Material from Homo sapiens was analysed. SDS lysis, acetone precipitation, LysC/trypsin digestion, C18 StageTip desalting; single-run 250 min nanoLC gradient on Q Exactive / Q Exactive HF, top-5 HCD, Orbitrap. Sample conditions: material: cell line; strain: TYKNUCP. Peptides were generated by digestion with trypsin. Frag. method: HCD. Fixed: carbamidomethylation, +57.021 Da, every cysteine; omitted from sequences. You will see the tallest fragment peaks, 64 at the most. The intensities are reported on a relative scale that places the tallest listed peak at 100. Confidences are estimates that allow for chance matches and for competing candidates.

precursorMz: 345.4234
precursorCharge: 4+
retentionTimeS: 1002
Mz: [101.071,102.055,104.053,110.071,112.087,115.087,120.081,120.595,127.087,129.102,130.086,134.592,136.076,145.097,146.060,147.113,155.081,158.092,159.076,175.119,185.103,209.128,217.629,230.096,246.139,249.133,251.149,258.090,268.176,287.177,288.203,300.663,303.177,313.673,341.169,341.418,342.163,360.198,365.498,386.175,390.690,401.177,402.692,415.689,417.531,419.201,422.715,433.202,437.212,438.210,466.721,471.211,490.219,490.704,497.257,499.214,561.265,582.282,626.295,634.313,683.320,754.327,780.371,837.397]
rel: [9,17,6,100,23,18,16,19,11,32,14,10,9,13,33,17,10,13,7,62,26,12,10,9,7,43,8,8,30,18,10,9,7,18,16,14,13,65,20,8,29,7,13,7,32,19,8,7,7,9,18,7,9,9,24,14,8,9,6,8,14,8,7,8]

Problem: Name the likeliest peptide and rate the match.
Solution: KRPCGPGEHGQR
Posterior probability: 0.99

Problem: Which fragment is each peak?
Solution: Imm-H at 110.071 | y3 at 360.198 | y1 at 175.119 | y4²⁺ at 249.133 | y11³⁺ at 417.531 | b2-NH3 at 268.176 | y7²⁺ at 390.690 | y4 at 497.257 | Imm-R-NH3 at 112.087 | y10³⁺ at 365.498 | y8²⁺ at 419.201 | Imm-E at 102.055 | parent-NH3⁴⁺ at 341.169 | y9²⁺ at 499.214 | y6 at 683.320 | parent-NH3⁴⁺ M+1 at 341.418 | y6²⁺ at 342.163 | y1-NH3 at 158.092 | int(GP-CO) at 127.087 | int(GP) at 155.081 | b2-NH3²⁺ at 134.592 | int(PC-CO) at 230.096 | b5-NH3 at 582.282 | y9-NH3²⁺ at 490.704 | Imm-Q at 101.071 | int(PC) at 258.090 | y8 at 837.397 | b8-NH3²⁺ at 433.202 | y2 at 303.177 | y7 at 780.371 | int(RPCG) at 471.211 | y5 at 626.295

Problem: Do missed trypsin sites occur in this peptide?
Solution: The chain stayed uncut after K1, which makes 1.